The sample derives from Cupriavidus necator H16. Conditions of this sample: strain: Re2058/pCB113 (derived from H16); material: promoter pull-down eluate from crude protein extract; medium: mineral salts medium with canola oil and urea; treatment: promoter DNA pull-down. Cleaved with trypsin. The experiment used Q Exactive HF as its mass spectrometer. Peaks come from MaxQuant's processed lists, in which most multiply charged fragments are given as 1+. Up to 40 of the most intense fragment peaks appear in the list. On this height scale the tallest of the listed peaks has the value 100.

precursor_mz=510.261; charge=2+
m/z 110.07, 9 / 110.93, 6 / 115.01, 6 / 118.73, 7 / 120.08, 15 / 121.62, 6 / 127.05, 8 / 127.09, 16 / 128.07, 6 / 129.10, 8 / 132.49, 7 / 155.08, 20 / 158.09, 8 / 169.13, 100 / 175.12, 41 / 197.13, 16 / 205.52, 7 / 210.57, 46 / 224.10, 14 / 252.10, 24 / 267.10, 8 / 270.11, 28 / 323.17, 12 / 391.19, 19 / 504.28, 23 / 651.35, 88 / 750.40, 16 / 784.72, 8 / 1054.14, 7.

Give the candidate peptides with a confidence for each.
DGPVFITDR
How sure: 0.99
Competing matches: n/a

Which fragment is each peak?
120.08 -> imm F, 127.09 -> internal-GP-CO, 155.08 -> internal-GP, 158.09 -> y1-NH3+, 169.13 -> internal-PV-CO, 175.12 -> y1+, 197.13 -> internal-PV, 252.10 -> b3-H2O+, 270.11 -> b3+, 391.19 -> y3+, 504.28 -> y4+, 651.35 -> y5+

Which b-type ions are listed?
b3.